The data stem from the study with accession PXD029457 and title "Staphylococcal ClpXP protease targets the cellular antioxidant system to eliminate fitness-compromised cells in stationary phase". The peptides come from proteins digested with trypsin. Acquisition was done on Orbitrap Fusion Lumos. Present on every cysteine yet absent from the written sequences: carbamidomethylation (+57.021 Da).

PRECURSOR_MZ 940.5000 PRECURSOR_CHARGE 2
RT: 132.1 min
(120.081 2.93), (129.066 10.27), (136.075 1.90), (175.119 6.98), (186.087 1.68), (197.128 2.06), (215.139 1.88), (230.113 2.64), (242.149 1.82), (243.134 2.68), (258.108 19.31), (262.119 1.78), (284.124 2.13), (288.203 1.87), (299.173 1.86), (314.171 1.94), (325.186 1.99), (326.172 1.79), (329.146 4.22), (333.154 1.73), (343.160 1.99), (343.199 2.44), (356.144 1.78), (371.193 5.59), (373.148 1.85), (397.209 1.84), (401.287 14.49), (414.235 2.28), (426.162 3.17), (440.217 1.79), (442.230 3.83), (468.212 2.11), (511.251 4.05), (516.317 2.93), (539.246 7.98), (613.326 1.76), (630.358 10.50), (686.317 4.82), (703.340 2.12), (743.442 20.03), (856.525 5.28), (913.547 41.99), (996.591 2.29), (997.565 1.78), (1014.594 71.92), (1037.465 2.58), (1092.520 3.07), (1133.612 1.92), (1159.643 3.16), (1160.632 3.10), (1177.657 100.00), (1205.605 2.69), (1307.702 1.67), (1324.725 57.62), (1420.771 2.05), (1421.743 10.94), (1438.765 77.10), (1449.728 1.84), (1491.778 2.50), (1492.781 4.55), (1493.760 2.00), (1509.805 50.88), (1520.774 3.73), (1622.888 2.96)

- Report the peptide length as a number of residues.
  17 residues.

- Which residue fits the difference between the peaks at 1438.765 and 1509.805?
  Gap: 71.040 | Match: alanine (A) | Residue mass: 71.037

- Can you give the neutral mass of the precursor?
  It is 1878.985 Da, since (m/z − 1.00728) × 2 gives that value.

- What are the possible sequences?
  - GAELANFYTGIINDLLR (0.99)

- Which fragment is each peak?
  y1: 175.12
y2: 288.20
y3: 401.29
y4: 516.32
y5: 630.36
y6: 743.44
y7: 856.53
y8: 913.55
y9: 1014.59
y10: 1177.66
y11: 1324.73
y12: 1438.77
y13: 1509.81
y14: 1622.89
b2: 129.07
b3: 258.11
b4: 371.19
b5: 442.23
b7: 703.34
y5-NH3: 613.33
y9-H2O: 996.59
y9-NH3: 997.57
y10-H2O: 1159.64
y10-NH3: 1160.63
y11-NH3: 1307.70
y12-NH3: 1421.74
y13-NH3: 1492.78
b6-NH3: 539.25
b7-NH3: 686.32
a3: 230.11
a4: 343.20
a5: 414.24
internal AN: 186.09
internal EL-CO: 215.14
internal EL: 243.13
internal NF: 262.12
internal LAN: 299.17
internal AEL: 314.17
internal ANF: 333.15
internal IND: 343.16
imm. F: 120.08
imm. Y: 136.08